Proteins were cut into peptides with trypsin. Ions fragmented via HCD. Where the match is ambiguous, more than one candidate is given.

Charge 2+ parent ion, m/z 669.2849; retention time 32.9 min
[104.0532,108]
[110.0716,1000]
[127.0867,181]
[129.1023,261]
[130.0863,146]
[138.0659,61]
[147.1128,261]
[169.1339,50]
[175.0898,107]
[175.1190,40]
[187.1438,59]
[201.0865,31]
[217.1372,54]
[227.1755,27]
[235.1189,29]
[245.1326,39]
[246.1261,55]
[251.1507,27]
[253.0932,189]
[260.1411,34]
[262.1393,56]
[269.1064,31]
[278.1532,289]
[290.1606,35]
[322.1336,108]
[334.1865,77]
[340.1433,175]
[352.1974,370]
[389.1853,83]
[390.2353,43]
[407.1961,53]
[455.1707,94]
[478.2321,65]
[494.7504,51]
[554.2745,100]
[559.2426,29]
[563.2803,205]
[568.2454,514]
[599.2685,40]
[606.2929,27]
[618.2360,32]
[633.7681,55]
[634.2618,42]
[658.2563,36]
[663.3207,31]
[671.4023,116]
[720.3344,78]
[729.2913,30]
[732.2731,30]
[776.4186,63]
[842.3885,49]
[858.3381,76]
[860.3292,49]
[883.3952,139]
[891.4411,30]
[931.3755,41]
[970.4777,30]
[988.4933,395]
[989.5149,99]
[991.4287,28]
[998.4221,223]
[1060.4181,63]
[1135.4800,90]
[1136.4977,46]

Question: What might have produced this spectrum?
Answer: {"AMHDYNQAEMK": 0.99}

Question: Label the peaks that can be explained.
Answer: 110.0716 is immonium H, 568.2454 is y9^2, 278.1532 is y2, 129.1023 is y1-H2O, 147.1128 is y1, 998.4221 is y8, 253.0932 is int HD, 340.1433 is b3, 130.0863 is y1-NH3, 883.3952 is y7, 104.0532 is immonium M, 322.1336 is b3-H2O, 175.0898 is a2, 455.1707 is b4, 1135.4800 is y9, 389.1853 is y3-H2O, 720.3344 is y6, 478.2321 is y4, 1060.4181 is b9, 633.7681 is y10^2, 407.1961 is y3, 860.3292 is b7, 931.3755 is b8, 260.1411 is y2-H2O, 618.2360 is b5, 269.1064 is int MH, 201.0865 is int AE, 732.2731 is b6, 559.2426 is y9-H2O^2, 606.2929 is y5